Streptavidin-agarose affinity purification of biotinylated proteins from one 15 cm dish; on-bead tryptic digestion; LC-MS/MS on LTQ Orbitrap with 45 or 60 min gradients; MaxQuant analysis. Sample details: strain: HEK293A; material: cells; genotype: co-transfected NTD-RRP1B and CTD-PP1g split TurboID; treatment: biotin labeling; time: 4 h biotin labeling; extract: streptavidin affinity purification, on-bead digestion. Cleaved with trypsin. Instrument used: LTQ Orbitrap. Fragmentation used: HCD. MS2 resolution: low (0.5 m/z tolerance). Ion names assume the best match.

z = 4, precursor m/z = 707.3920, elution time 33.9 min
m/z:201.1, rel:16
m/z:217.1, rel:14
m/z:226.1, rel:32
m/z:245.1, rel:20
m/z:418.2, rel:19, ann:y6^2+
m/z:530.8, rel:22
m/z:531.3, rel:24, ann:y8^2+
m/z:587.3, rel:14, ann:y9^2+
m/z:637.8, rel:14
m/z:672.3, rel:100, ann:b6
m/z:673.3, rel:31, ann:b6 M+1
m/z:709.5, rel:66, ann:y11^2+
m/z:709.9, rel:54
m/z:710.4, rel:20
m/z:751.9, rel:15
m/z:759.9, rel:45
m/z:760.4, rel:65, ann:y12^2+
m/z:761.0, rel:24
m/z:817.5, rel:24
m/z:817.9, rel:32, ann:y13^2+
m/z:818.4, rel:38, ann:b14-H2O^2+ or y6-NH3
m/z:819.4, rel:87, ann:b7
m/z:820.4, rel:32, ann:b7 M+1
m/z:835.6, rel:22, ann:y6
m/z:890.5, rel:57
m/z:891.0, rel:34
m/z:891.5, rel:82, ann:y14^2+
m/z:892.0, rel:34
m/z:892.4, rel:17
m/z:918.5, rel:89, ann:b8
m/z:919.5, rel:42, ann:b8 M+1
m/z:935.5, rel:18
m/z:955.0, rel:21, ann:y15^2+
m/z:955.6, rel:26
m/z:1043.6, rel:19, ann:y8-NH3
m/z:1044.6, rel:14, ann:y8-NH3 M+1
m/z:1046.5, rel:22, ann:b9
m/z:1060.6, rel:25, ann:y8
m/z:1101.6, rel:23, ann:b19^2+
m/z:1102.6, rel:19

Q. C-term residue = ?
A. Arginine, i.e. R.

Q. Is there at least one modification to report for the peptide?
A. None to report.

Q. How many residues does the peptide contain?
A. The peptide is 23 residues long.

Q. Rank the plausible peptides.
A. LRAESDFVKFDTPFLPKPLFFRR (99%)

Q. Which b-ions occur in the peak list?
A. b6, b7, b8, b9 and b19.

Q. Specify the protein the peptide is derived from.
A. Ribosomal RNA processing protein 1 homolog B (RRP1B, Q14684), residues 636 to 658.

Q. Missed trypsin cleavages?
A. 3; cleavage was missed after R2, K9 and R22.

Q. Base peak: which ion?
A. m/z 672.3 is labelled b6, which refers to the first 6 residues (LRAESD), charge 1+.